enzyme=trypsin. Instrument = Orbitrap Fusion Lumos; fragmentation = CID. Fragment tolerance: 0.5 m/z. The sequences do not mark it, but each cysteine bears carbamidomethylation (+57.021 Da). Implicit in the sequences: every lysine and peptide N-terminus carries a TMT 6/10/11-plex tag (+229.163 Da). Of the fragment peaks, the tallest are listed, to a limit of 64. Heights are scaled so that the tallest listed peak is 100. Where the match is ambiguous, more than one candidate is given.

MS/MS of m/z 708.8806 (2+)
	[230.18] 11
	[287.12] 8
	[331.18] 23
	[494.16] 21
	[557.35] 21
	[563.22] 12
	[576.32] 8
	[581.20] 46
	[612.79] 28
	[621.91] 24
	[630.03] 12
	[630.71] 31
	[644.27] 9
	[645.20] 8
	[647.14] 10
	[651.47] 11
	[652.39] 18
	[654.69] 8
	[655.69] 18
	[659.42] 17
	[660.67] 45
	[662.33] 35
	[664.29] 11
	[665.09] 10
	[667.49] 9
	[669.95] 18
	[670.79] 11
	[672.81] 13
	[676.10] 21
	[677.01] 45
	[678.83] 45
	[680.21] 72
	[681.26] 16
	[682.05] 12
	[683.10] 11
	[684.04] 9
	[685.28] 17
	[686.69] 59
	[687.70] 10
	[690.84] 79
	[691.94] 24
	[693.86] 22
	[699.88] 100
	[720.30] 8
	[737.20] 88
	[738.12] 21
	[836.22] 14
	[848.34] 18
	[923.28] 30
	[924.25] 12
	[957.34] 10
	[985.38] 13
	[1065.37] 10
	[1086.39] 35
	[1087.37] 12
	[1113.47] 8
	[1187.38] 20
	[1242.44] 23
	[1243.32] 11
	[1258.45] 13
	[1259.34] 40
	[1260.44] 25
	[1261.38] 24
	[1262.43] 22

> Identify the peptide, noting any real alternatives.
TYSVPAHQER
Certainty: 99%
Could also be: n/a

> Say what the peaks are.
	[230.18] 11 unassigned
	[287.12] 8 y2-NH3
	[331.18] 23 b1
	[494.16] 21 b2
	[557.35] 21 b8 2+
	[563.22] 12 b3-H2O
	[576.32] 8 unassigned
	[581.20] 46 b3
	[612.79] 28 unassigned
	[621.91] 24 unassigned
	[630.03] 12 unassigned
	[630.71] 31 unassigned
	[644.27] 9 unassigned
	[645.20] 8 unassigned
	[647.14] 10 unassigned
	[651.47] 11 unassigned
	[652.39] 18 unassigned
	[654.69] 8 unassigned
	[655.69] 18 unassigned
	[659.42] 17 unassigned
	[660.67] 45 unassigned
	[662.33] 35 b4-H2O
	[664.29] 11 unassigned
	[665.09] 10 unassigned
	[667.49] 9 unassigned
	[669.95] 18 unassigned
	[670.79] 11 unassigned
	[672.81] 13 unassigned
	[676.10] 21 unassigned
	[677.01] 45 unassigned
	[678.83] 45 unassigned
	[680.21] 72 b4
	[681.26] 16 b4 M+1
	[682.05] 12 unassigned
	[683.10] 11 unassigned
	[684.04] 9 unassigned
	[685.28] 17 unassigned
	[686.69] 59 unassigned
	[687.70] 10 unassigned
	[690.84] 79 unassigned
	[691.94] 24 unassigned
	[693.86] 22 unassigned
	[699.88] 100 precursor-H2O 2+
	[720.30] 8 y6-NH3
	[737.20] 88 y6
	[738.12] 21 y6 M+1
	[836.22] 14 y7
	[848.34] 18 b6
	[923.28] 30 y8
	[924.25] 12 y8 M+1
	[957.34] 10 unassigned
	[985.38] 13 b7
	[1065.37] 10 unassigned
	[1086.39] 35 y9
	[1087.37] 12 y9 M+1
	[1113.47] 8 b8
	[1187.38] 20 unassigned
	[1242.44] 23 b9
	[1243.32] 11 b9 M+1
	[1258.45] 13 unassigned
	[1259.34] 40 unassigned
	[1260.44] 25 unassigned
	[1261.38] 24 unassigned
	[1262.43] 22 unassigned

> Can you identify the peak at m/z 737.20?
m/z 737.20, ion y6, the last 6 residues (PAHQER), charge 1+.

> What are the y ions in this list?
y6, y7, y8 and y9.

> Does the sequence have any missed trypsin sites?
It has none.

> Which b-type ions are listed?
b1, b2, b3, b4, b6, b7, b8 and b9.